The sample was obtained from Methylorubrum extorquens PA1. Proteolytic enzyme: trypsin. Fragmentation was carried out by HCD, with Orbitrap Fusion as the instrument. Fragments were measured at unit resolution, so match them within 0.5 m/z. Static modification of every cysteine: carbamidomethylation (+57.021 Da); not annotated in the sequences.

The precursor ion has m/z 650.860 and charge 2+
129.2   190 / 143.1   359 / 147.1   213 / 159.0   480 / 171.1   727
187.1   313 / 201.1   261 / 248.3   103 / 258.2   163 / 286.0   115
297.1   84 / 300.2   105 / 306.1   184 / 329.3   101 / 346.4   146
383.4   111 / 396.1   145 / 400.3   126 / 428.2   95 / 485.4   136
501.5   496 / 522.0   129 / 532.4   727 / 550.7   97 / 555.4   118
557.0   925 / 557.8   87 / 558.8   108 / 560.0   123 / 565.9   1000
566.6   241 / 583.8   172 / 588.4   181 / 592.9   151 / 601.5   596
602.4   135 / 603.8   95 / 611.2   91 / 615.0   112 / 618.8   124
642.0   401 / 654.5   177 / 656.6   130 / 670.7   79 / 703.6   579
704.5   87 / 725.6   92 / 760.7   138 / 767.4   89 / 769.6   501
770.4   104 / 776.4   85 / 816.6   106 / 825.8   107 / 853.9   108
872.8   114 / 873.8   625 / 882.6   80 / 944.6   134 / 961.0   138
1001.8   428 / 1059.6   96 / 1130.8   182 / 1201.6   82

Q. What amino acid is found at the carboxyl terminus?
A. Lysine, written K.

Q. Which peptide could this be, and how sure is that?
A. VAEGAGIDLEKAK, 0.99

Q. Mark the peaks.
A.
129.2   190 y1-H2O / 143.1   359 a2 / 147.1   213 y1 / 159.0   480 ? / 171.1   727 b2
187.1   313 ? / 201.1   261 ? / 248.3   103 ? / 258.2   163 ? / 286.0   115 ?
297.1   84 ? / 300.2   105 b3 / 306.1   184 ? / 329.3   101 a4 or y3-NH3 / 346.4   146 y3
383.4   111 ? / 396.1   145 ? / 400.3   126 a5 / 428.2   95 b5 / 485.4   136 b6
501.5   496 y10++ / 522.0   129 ? / 532.4   727 ? / 550.7   97 ? / 555.4   118 ?
557.0   925 ? / 557.8   87 ? / 558.8   108 ? / 560.0   123 ? / 565.9   1000 y11++
566.6   241 ? / 583.8   172 ? / 588.4   181 y5 / 592.9   151 ? / 601.5   596 y12++
602.4   135 ? / 603.8   95 ? / 611.2   91 ? / 615.0   112 ? / 618.8   124 ?
642.0   401 prec-H2O++ / 654.5   177 ? / 656.6   130 ? / 670.7   79 ? / 703.6   579 y6
704.5   87 y6 isotope / 725.6   92 ? / 760.7   138 ? / 767.4   89 ? / 769.6   501 ?
770.4   104 ? / 776.4   85 ? / 816.6   106 y7 / 825.8   107 ? / 853.9   108 ?
872.8   114 ? / 873.8   625 y8 / 882.6   80 ? / 944.6   134 y9 / 961.0   138 ?
1001.8   428 y10 / 1059.6   96 ? / 1130.8   182 y11 / 1201.6   82 y12